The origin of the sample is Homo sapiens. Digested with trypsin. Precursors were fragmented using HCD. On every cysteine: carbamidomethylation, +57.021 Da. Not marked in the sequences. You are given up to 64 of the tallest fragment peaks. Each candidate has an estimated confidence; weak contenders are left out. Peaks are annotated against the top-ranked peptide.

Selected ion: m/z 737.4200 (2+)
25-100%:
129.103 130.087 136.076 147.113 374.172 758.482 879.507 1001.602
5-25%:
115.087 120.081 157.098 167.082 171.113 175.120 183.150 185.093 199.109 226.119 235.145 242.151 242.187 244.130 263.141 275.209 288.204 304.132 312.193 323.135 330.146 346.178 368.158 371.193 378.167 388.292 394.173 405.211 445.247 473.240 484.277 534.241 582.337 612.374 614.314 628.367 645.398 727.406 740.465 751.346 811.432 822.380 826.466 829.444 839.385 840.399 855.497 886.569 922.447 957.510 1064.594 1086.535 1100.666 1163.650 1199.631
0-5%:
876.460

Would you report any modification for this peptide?
Yes. What should be reported: cyclisation to pyroglutamate on the N-terminus.

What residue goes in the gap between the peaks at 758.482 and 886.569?
Gap 128.087: lysine (K), residue mass 128.095.

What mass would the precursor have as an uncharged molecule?
The value is 1472.825 Da, the product of (m/z − 1.00728) and 2.

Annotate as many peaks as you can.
{"147.113": "y1 +K", "275.209": "y2 +K", "388.292": "y3 +L", "645.398": "y5 +QE", "758.482": "y6 +L", "886.569": "y7 +K", "1001.602": "y8 +D", "1100.666": "y9 +V", "374.172": "b3 +[Gln->pyro-Glu]-QVY", "473.240": "b4 +V", "829.444": "b7 +DKL", "957.510": "b8 +Q", "1086.535": "b9 +E", "1199.631": "b10 +L", "129.103": "y1-H2O", "130.087": "y1-NH3", "628.367": "y5-NH3", "740.465": "y6-H2O", "811.432": "b7-H2O", "346.178": "a3", "445.247": "a4", "235.145": "internal VY-CO", "242.151": "internal LQ", "242.187": "internal KL", "244.130": "internal DK", "263.141": "internal VY", "371.193": "internal LQE", "378.167": "internal YVD", "484.277": "internal LQEL", "136.076": "Y immonium"}

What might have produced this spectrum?
#1 [Gln->pyro-Glu]-QVYVDKLQELKK (0.99)